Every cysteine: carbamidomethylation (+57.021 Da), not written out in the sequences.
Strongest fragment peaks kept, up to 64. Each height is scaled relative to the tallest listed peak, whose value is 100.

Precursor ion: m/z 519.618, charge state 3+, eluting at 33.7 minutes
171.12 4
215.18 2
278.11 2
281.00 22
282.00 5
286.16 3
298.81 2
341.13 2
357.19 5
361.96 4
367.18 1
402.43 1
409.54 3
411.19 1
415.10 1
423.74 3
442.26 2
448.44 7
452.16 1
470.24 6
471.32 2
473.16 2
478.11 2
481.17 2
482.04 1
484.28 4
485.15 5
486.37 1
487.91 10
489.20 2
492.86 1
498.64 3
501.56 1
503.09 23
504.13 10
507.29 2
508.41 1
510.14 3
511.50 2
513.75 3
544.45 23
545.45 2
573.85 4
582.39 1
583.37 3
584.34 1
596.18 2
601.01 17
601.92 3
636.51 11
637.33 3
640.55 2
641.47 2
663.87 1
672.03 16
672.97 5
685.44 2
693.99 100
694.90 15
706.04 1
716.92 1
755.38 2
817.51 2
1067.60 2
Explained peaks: b2 = 171.12, b3 = 286.16, b4 = 357.19, y4-17 = 473.16, y8^2 = 487.91, parent-18^3 = 513.75, y9^2 = 544.45, b11-18^2 = 573.85, b6 = 583.37, b6 M+1 = 584.34, y10^2 = 601.01, y11^2 = 636.51, y12^2 = 693.99, b10 = 1067.60
Possible identities:
1. GIDAILENLKPDMK, confident
Formula: C68H117N17O22S
Calculated mass: 1555.8280 Da
Bonds covered: 6 of 13
Precursor neutral mass: 1555.832 Da
Residues the ladder does not order: G1-I2, E7-K10, P11-K14

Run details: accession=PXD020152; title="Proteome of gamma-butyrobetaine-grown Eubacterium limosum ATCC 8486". Species: Eubacterium limosum. Enzyme: trypsin. Mass spectrometer used: Orbitrap Fusion. Low-resolution MS/MS; allow 0.5 m/z on fragment masses.